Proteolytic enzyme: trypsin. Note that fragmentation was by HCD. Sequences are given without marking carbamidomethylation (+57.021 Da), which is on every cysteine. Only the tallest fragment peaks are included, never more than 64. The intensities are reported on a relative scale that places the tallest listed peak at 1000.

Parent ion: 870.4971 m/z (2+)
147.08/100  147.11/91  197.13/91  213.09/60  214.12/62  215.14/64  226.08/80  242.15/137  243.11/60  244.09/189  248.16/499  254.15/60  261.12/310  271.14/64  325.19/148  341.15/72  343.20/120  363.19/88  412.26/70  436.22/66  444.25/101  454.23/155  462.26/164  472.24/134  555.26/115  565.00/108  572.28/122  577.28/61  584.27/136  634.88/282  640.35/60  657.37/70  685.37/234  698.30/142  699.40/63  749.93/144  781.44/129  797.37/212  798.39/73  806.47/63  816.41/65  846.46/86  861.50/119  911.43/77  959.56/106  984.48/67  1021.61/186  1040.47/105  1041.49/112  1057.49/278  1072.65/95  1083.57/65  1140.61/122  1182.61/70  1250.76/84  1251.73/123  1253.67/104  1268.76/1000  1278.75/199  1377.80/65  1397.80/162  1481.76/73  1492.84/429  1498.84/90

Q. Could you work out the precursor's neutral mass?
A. 1738.980 Da, which is the difference m/z − 1.00728 multiplied by 2.

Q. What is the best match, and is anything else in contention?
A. {"AGLTEPVLIRLDVDTK": "99%"}

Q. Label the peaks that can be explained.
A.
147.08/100 [?]  147.11/91 [y1]  197.13/91 [PV internal]  213.09/60 [?]  214.12/62 [?]  215.14/64 [LT internal]  226.08/80 [?]  242.15/137 [b3]  243.11/60 [?]  244.09/189 [?]  248.16/499 [y2]  254.15/60 [?]  261.12/310 [?]  271.14/64 [?]  325.19/148 [b4-H2O]  341.15/72 [?]  343.20/120 [b4]  363.19/88 [y3]  412.26/70 [?]  436.22/66 [?]  444.25/101 [y4-H2O]  454.23/155 [b5-H2O]  462.26/164 [y4]  472.24/134 [b5]  555.26/115 [?]  565.00/108 [?]  572.28/122 [?]  577.28/61 [y5]  584.27/136 [?]  634.88/282 [y11++]  640.35/60 [?]  657.37/70 [?]  685.37/234 [?]  698.30/142 [?]  699.40/63 [y12++]  749.93/144 [y13++]  781.44/129 [b8]  797.37/212 [?]  798.39/73 [?]  806.47/63 [y14++]  816.41/65 [?]  846.46/86 [y7]  861.50/119 [prec-H2O++]  911.43/77 [?]  959.56/106 [y8]  984.48/67 [?]  1021.61/186 [?]  1040.47/105 [?]  1041.49/112 [?]  1057.49/278 [?]  1072.65/95 [y9]  1083.57/65 [?]  1140.61/122 [?]  1182.61/70 [?]  1250.76/84 [y11-H2O]  1251.73/123 [y11-NH3]  1253.67/104 [?]  1268.76/1000 [y11]  1278.75/199 [b12]  1377.80/65 [b13]  1397.80/162 [y12]  1481.76/73 [?]  1492.84/429 [b14]  1498.84/90 [y13]

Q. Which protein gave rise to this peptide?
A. ATP-dependent RNA helicase DDX54 (DDX54, Q8TDD1), residues 291 to 306.

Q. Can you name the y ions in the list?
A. y1, y2, y3, y4, y5, y7, y8, y9, y11, y12, y13 and y14.

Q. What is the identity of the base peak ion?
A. m/z 1268.76 is y11: the last 11 residues (PVLIRLDVDTK), charge 1+.

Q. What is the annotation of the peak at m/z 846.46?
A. The peak at m/z 846.46 is assigned to y7, which represents the last 7 residues (RLDVDTK), charge 1+.